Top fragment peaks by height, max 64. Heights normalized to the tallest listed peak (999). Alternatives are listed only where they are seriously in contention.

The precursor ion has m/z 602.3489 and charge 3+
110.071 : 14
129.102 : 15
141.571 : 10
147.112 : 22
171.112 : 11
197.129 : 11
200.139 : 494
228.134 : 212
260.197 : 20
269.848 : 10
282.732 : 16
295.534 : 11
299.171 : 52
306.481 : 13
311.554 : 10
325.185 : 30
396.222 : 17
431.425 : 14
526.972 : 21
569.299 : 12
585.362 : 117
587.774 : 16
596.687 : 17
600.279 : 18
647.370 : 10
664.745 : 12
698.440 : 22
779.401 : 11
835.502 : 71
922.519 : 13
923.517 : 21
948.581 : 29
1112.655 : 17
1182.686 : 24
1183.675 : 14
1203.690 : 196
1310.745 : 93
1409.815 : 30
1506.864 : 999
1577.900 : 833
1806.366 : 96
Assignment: [+57.0215]-GLAPVQAYLHIPDIIK
Match confidence: 70%
Alternatives: none found
Precursor neutral mass: 1804.025 Da
Annotation: 110.071 is immonium H; 129.102 is y1-H2O; 147.112 is y1; 197.129 is internal-PV; 200.139 is a2; 228.134 is b2; 260.197 is y2; 299.171 is b3; 325.185 is internal-PVQ; 396.222 is b4; 585.362 is y5; 698.440 is y6; 835.502 is y7; 948.581 is y8; 1182.686 is y10; 1310.745 is y11; 1409.815 is y12; 1506.864 is y13; 1577.900 is y14

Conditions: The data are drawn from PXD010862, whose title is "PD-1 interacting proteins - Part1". The material is from Mus musculus. Sample conditions: material: CD4+ effector T cells; extract: Strep-Tactin affinity purification of PD-1 complexes. Protease used: trypsin. Mass spectrometer: Orbitrap Fusion Lumos. Peaks come from MaxQuant's processed lists, in which most multiply charged fragments are given as 1+.